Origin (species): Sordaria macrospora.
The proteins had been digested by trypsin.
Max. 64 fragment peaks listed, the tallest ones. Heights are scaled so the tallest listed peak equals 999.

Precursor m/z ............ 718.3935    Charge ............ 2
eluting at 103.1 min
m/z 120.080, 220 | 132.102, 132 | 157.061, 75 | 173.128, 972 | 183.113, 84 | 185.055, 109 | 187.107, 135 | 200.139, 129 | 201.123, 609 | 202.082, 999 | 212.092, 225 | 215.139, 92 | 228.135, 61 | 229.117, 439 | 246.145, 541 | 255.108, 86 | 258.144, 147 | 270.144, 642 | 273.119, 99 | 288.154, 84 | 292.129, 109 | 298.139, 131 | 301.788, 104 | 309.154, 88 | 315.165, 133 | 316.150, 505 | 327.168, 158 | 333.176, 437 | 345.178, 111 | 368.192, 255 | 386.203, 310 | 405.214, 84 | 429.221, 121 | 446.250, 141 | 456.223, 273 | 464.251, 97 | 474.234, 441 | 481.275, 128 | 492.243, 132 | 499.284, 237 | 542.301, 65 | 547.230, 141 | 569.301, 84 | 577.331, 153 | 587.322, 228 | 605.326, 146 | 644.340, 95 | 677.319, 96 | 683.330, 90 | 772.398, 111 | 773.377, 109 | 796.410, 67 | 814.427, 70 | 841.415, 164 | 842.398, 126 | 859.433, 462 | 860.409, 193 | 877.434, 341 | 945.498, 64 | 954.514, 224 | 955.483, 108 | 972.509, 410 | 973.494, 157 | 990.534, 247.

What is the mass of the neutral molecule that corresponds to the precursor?
A neutral mass of 1434.772 Da follows from (m/z − 1.00728) × 2.

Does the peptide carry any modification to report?
No, nothing to report.

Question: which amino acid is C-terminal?
L/I, that is, leucine or isoleucine.

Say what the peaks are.
y1 132.102, y2 246.145, y3 333.176, b2 201.123, b3 258.144, b4 345.178, b5 492.243, b6 605.326, b9 877.434, b10 990.534, y2-H2O 228.135, y2-NH3 229.117, y3-H2O 315.165, y3-NH3 316.150, y8-NH3 814.427, b2-H2O 183.113, b4-H2O 327.168, b5-H2O 474.234, b6-H2O 587.322, b7-H2O 644.340, b9-H2O 859.433, b9-NH3 860.409, b10-H2O 972.509, b10-NH3 973.494, a2 173.128, a5 464.251, a6 577.331, internal SN 202.082, internal TL 215.139, internal GNT-H2O 255.108, internal GNT 273.119, internal GSF 292.129, internal IGNT 386.203, internal LGSF 405.214, F immonium 120.080

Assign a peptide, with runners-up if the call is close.
SLGSFIGNTLISNL 99%

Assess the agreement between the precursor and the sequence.
We calculate m/z 718.3932, so the error is +0.4 ppm.

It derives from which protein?
WW domain-containing protein (SMACR_02435, A0A8S8ZQM9), residues 118 to 131.

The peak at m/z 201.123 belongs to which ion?
Ion: b2. m/z: 201.123. Corresponds to the first 2 residues (SL), charge 1+.